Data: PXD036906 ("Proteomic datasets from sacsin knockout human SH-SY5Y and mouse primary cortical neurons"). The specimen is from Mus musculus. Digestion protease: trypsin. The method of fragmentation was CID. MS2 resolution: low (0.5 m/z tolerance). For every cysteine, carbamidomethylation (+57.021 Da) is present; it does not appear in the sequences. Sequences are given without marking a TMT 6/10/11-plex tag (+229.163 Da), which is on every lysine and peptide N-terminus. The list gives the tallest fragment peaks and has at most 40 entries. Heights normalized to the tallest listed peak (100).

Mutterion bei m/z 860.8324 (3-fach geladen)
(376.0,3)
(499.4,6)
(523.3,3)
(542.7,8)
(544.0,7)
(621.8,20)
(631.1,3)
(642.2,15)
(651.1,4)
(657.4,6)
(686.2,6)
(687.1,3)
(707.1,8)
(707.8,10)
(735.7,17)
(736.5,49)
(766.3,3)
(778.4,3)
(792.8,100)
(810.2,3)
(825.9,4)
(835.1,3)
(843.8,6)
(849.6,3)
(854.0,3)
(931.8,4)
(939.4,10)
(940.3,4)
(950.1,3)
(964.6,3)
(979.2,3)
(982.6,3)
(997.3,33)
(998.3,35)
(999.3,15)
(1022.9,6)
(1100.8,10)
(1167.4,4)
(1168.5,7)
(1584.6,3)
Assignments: y1 (376.0), y2 (523.3), b10-H2O^2 or b10-NH3^2 (642.2), y3 (686.2), y3+i (687.1), b11^2 (707.8), b12^2 (735.7), b13^2 (792.8), b16-H2O^2 or b16-NH3^2 (939.4), y6-H2O (979.2), y6 (997.3), y8 (1167.4)
Candidate: ATLQWIAASELGIPTIYFK
Estimated probability: 90%
Mods: only the fixed ones
Formula: C118[13C]8H196N24[15N]2O31
Calculated monoisotopic mass: 2579.4769 Da
Matched intensity: 47%
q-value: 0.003
Stretches of unproven order: A1-L11, P14-I16